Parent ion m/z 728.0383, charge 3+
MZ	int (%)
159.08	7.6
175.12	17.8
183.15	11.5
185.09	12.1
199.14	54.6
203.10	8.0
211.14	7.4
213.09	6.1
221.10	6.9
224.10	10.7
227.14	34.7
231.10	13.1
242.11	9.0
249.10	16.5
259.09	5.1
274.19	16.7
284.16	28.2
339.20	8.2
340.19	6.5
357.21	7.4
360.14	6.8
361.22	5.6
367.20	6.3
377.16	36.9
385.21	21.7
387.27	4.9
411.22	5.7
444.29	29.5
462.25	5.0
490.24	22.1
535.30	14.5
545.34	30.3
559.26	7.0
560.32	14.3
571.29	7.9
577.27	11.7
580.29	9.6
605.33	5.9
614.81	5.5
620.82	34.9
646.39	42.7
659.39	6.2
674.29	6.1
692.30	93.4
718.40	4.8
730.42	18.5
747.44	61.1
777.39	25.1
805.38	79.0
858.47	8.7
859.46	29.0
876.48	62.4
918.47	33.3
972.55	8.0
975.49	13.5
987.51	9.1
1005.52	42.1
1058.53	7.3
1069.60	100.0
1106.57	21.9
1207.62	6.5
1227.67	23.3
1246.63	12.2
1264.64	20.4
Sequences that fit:
#1 [Gln->pyro-Glu]-QHQLSDIIGTTEETTTGIVR (99%)
Modifications: cyclisation to pyroglutamate on the N-terminus
Matched intensity: 63%
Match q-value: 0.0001
Stretches of unproven order: Q1-H2
What each peak is:
175.12,y1
274.19,y2
387.27,y3
444.29,y4
545.34,y5
646.39,y6
747.44,y7
876.48,y8
1005.52,y9
1106.57,y10
1207.62,y11
1264.64,y12
249.10,b2
377.16,b3
490.24,b4
577.27,b5
692.30,b6
805.38,b7
918.47,b8
975.49,b9
858.47,y8-18
987.51,y9-18
1246.63,y12-18
559.26,b5-18
674.29,b6-18
1058.53,b10-18
580.29,b11-18(2+)
221.10,a2
462.25,a4
777.39,a7
159.08,int(GT)
185.09,int(TT-18)
203.10,int(TT)
213.09,int(TE-18)
231.10,int(TE)
259.09,int(EE)
360.14,int(TEE)

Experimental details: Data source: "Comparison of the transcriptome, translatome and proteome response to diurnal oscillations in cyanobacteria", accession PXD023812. The sample was taken from Synechocystis sp. PCC 6803 substr. GT-I. Sample details: strain: PCC 6803 substrain GT-I; material: cells; medium: BG-11; setting: turbidostat photobioreactor, artificial day-night light regime, 7% CO2. Proteolysis was carried out with trypsin. Fragment spectra were generated by HCD and measured on Q Exactive HF.